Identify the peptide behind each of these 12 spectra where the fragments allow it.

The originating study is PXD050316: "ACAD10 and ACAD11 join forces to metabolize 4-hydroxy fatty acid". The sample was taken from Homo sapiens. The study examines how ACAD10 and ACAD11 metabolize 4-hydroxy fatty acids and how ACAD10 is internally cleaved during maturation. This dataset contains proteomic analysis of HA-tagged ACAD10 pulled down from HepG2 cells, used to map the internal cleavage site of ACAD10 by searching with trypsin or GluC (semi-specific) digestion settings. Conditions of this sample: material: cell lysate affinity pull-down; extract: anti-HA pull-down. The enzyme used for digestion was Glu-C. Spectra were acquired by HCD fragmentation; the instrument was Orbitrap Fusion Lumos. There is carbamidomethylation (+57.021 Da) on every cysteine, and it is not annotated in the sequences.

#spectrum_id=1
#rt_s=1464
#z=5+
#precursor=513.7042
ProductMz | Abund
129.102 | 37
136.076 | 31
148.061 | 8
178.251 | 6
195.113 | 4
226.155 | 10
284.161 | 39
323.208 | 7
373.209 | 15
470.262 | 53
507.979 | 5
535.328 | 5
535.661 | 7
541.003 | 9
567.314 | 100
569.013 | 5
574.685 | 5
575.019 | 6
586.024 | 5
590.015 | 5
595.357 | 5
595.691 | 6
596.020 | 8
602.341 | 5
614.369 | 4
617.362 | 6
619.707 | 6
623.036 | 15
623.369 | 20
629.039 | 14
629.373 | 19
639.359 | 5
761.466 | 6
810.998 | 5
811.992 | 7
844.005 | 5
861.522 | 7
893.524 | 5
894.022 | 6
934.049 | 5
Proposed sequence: KTISKTKGRPKAPQVYTIPPPKE, probability 90%
Chemical formula: C117H198N32O32
Share of listed intensity explained: 65%
Interpreted peaks: 136.076 -> Y immonium, 148.061 -> y1, 195.113 -> int. PP, 226.155 -> int. PK, 284.161 -> y5++, 323.208 -> int. PPK, 373.209 -> y3, 470.262 -> y4, 507.979 -> b14+++, 541.003 -> b15+++, 567.314 -> y5, 595.357 -> b16+++, 595.691 -> b16+++ isotope, 629.039 -> b17+++, 629.373 -> b17+++ isotope, 761.466 -> b14++, 810.998 -> b15++, 934.049 -> b17-H2O++

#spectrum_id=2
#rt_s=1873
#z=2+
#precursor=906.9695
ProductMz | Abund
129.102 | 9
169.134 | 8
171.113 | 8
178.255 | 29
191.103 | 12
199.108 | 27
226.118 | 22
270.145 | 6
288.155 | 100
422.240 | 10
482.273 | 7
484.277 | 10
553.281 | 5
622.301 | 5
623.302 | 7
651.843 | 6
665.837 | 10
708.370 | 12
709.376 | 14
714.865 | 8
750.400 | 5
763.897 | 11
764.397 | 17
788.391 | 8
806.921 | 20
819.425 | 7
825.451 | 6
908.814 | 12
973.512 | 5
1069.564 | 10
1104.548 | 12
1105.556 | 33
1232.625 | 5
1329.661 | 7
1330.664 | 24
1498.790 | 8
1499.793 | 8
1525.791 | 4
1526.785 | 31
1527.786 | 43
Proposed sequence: [-17.0265]-QKGGKPEPPAMPQPVPTA, probability 90%
Chemical formula: C81H129N21O24S
Share of listed intensity explained: 43%
Interpreted peaks: 171.113 -> int. PT-CO, 191.103 -> y2, 199.108 -> int. PT, 226.118 -> int. PQ, 270.145 -> y3-H2O, 288.155 -> y3, 422.240 -> int. PQPV, 482.273 -> b5, 484.277 -> y5, 622.301 -> int. PPAMPQ, 708.370 -> b7, 788.391 -> b8-NH3, 973.512 -> b10, 1104.548 -> b11, 1329.661 -> b13, 1525.791 -> b15

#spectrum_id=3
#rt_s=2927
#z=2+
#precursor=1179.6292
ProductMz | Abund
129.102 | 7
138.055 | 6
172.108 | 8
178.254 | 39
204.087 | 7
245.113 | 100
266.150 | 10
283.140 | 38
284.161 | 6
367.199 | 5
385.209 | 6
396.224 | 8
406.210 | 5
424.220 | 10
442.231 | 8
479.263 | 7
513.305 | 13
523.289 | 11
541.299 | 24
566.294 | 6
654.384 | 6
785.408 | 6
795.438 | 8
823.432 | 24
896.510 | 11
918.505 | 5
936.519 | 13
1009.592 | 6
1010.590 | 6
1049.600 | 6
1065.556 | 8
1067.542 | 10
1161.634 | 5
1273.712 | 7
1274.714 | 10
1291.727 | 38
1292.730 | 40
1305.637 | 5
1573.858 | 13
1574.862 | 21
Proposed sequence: LPGQPVATTALELPGQPSVTGVPE, probability 90%
Chemical formula: C105H172N26O35
Share of listed intensity explained: 67%
Interpreted peaks: 245.113 -> y2, 266.150 -> int. PSV-H2O, 283.140 -> int. PGQ, 284.161 -> int. PSV, 385.209 -> int. PSVT, 396.224 -> b4, 442.231 -> int. PSVTG, 479.263 -> int. PGQPV, 541.299 -> int. PVATTA, 566.294 -> int. PGQPSV, 785.408 -> y8, 918.505 -> b10-H2O, 936.519 -> b10, 1049.600 -> b11, 1067.542 -> y11, 1273.712 -> b13-H2O, 1274.714 -> b13-H2O isotope, 1291.727 -> b13, 1292.730 -> b13 isotope, 1573.858 -> b16, 1574.862 -> b16 isotope

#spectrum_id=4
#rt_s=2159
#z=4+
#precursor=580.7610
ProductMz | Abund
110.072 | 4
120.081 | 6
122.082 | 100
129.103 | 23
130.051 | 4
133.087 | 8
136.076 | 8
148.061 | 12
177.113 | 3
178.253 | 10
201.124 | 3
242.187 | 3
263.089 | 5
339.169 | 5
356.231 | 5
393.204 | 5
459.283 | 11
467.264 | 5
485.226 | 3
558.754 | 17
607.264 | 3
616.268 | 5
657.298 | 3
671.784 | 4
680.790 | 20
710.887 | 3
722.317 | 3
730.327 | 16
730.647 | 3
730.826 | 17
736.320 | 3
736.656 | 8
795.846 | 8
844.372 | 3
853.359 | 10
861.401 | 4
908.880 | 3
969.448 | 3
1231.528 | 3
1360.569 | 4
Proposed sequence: LKNMQDMVEDYRNKYEDE, probability 99%
Chemical formula: C97H150N26O36S2
Share of listed intensity explained: 45%
Interpreted peaks: 130.051 -> y1-H2O, 136.076 -> Y immonium, 148.061 -> y1, 242.187 -> b2, 263.089 -> y2, 356.231 -> b3, 558.754 -> y8++, 607.264 -> y9-H2O++, 616.268 -> y9++, 671.784 -> y10-H2O++, 680.790 -> y10++, 730.327 -> y11++, 730.826 -> y11++ isotope, 736.320 -> y17+++, 736.656 -> y17+++ isotope, 795.846 -> y12++, 844.372 -> b7-NH3, 853.359 -> y13++, 861.401 -> b7, 908.880 -> y14-NH3++, 1231.528 -> y9, 1360.569 -> y10

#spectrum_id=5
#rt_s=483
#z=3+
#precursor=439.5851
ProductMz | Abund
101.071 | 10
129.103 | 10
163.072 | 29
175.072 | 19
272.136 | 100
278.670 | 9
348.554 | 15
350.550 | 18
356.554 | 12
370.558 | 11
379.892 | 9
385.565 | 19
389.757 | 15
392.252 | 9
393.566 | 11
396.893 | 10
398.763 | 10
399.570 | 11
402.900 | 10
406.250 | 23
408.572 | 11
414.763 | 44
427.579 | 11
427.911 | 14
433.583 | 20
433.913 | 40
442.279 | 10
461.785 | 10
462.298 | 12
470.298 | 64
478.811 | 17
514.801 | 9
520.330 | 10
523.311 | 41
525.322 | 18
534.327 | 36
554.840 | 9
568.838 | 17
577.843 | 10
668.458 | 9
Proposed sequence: RDKRLAAKQSSG, probability 99%
Chemical formula: C53H97N21O18
Share of listed intensity explained: 59%
Interpreted peaks: 101.071 -> Q immonium, 163.072 -> y2, 175.072 -> int. SS, 272.136 -> b2, 278.670 -> b4++, 406.250 -> b7++, 433.583 -> precursor-H2O+++, 433.913 -> precursor-NH3+++, 461.785 -> b8-NH3++, 470.298 -> b8++, 514.801 -> y10-NH3++, 523.311 -> y10++, 525.322 -> b9-H2O++, 534.327 -> b9++, 568.838 -> b10-H2O++, 577.843 -> b10++

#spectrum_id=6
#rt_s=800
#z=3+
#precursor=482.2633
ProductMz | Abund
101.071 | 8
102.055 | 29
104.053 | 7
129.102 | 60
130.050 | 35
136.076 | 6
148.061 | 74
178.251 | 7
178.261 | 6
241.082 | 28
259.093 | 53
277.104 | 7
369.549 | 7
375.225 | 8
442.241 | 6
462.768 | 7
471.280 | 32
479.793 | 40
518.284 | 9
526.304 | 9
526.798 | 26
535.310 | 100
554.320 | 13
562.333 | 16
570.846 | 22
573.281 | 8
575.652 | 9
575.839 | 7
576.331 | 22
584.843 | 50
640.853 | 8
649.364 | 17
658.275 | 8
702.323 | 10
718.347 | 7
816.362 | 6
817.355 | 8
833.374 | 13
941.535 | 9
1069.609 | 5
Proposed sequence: KSKRALEQQVEE, probability 90%
Chemical formula: C60H105N19O22
Share of listed intensity explained: 61%
Interpreted peaks: 101.071 -> Q immonium, 102.055 -> E immonium, 130.050 -> y1-H2O, 148.061 -> y1, 259.093 -> y2-H2O, 277.104 -> y2, 462.768 -> b8-NH3++, 471.280 -> b8++, 526.304 -> b9-H2O++, 526.798 -> b9-NH3++, 535.310 -> b9++, 575.839 -> b10-H2O++, 576.331 -> b10-NH3++, 584.843 -> b10++, 640.853 -> b11-NH3++, 649.364 -> b11++, 1069.609 -> b9

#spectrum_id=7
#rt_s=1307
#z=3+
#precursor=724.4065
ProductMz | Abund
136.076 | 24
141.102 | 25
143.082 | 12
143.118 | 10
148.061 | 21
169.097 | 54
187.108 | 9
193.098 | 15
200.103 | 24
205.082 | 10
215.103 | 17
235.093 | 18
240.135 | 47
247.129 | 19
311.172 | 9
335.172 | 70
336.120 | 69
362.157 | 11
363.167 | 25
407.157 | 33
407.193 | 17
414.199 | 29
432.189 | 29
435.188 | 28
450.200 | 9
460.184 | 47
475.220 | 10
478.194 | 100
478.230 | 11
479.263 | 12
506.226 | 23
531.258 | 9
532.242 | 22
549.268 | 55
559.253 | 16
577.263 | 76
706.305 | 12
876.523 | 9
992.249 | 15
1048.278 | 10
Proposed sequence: AVGNIKVTKSPQKSTVLTNGE, probability 60% or something unlisted, probability 40%
Interpreted peaks: 143.118 -> a2, 148.061 -> y1, 205.082 -> y2, 876.523 -> b17++

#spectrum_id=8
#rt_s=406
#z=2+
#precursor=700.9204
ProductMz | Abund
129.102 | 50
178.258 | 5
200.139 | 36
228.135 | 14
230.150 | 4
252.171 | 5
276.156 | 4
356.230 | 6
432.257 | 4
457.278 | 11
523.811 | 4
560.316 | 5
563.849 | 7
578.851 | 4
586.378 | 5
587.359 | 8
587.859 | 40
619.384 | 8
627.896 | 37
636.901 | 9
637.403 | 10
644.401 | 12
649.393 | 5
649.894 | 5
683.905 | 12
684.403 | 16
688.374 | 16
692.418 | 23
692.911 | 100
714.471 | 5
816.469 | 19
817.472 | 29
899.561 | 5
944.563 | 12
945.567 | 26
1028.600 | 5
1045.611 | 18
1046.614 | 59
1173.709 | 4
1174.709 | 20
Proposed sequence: NLKTKKQQRKE, probability 99%
Chemical formula: C59H109N21O18
Share of listed intensity explained: 23%
Interpreted peaks: 200.139 -> a2, 228.135 -> b2, 276.156 -> y2, 356.230 -> b3, 432.257 -> y3, 457.278 -> b4, 560.316 -> y4, 587.359 -> y9++, 688.374 -> y5, 816.469 -> y6, 944.563 -> y7, 1045.611 -> y8, 1173.709 -> y9

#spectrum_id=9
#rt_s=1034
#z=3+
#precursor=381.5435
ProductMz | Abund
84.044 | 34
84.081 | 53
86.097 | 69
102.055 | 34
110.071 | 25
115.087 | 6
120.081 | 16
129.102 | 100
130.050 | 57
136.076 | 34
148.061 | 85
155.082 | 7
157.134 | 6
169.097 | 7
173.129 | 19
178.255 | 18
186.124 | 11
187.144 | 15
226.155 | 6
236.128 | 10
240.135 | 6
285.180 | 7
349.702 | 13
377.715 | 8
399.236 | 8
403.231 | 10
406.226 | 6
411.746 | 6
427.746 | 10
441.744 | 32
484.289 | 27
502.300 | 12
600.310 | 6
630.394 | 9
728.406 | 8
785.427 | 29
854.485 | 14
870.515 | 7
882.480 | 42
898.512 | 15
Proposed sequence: PGKLRSDAGLE, probability 90%
Chemical formula: C48H83N15O17
Share of listed intensity explained: 49%
Interpreted peaks: 84.044 -> E-H2O immonium, 84.081 -> K-NH3 immonium, 86.097 -> L/I immonium, 102.055 -> E immonium, 130.050 -> y1-H2O, 148.061 -> y1, 155.082 -> b2, 377.715 -> b7++, 441.744 -> b9++, 854.485 -> a9, 882.480 -> b9

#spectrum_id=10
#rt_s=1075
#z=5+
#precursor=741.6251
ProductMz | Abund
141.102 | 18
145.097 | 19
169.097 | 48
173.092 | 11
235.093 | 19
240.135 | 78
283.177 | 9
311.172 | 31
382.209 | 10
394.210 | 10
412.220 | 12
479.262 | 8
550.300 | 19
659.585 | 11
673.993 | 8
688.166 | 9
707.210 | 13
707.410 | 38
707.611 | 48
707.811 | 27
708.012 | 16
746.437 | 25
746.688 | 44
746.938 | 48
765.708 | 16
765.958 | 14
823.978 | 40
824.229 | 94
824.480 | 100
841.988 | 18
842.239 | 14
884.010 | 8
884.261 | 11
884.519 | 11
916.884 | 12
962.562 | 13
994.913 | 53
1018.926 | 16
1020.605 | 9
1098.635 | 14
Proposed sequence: TAPAAPAAAPPAEKAPVKKKAAKKAGGTPRKASGPPVSE, probability 60% or something unlisted, probability 40%
Interpreted peaks: 145.097 -> a2, 173.092 -> b2, 235.093 -> y2, 394.210 -> b5-H2O, 412.220 -> b5, 707.210 -> y37^5, 707.410 -> y37^5 isotope, 707.611 -> y37^5 2nd isotope, 707.811 -> y37^5 3rd isotope, 884.519 -> b19++, 962.562 -> y29+++, 994.913 -> y30+++

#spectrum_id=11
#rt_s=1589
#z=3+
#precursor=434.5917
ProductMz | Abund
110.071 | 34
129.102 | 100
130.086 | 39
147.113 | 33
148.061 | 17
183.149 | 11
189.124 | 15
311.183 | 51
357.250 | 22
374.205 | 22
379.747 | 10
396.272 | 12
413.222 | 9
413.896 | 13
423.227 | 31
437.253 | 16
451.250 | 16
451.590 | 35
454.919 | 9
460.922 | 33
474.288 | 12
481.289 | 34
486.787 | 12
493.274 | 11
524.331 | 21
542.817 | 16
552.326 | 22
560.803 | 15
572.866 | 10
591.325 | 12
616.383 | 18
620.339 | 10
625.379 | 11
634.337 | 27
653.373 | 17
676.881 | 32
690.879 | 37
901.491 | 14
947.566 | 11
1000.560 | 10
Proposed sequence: KIKSVGGACVLVA, probability 90%
Chemical formula: C57H104N16O16S
Share of listed intensity explained: 6%
Interpreted peaks: 189.124 -> y2, 451.250 -> b9++, 901.491 -> b9, 1000.560 -> b10

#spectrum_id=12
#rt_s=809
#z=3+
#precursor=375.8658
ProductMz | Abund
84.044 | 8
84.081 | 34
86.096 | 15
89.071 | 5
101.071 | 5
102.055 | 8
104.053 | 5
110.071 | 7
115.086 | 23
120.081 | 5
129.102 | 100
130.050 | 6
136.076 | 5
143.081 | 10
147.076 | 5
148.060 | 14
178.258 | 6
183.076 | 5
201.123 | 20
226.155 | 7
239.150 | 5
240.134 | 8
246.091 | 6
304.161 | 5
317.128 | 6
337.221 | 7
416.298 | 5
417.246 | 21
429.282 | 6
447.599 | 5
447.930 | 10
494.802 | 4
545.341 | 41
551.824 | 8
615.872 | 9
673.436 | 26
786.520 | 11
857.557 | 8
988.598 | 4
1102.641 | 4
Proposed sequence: SSSM[+15.9949]KISKLE, probability 60% or something unlisted, probability 40%
Interpreted peaks: 84.044 -> E-H2O immonium, 84.081 -> K-NH3 immonium, 86.096 -> L/I immonium, 102.055 -> E immonium, 104.053 -> M immonium, 130.050 -> y1-H2O, 147.076 -> a2, 148.060 -> y1